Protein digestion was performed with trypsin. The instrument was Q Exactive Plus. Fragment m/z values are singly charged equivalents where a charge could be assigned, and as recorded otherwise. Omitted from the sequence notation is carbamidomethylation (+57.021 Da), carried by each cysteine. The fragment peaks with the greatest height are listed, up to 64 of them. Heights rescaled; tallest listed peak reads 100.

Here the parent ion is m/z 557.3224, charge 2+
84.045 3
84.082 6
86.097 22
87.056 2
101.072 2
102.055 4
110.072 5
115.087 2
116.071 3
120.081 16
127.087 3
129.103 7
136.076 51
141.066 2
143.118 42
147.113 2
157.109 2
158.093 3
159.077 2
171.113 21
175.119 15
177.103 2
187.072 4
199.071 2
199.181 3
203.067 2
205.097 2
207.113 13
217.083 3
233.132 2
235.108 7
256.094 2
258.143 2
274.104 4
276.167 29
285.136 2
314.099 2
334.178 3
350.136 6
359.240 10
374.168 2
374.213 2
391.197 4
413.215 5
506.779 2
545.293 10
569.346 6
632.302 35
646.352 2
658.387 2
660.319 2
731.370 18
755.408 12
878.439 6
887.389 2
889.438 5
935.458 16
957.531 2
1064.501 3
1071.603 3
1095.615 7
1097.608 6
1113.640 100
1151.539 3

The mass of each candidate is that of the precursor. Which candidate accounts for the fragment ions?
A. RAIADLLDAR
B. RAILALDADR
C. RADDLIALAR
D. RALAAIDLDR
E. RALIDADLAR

It is E, RALIDADLAR.

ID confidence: 95%
Ions assigned: immonium L/I at 86.097; y1-H2O at 157.109; y1-NH3 at 158.093; y1 at 175.119; b5-H2O++ at 276.167; y3 at 359.240; b5 at 569.346; y6 at 660.319; b7 at 755.408; y9 at 957.531; prec at 1113.640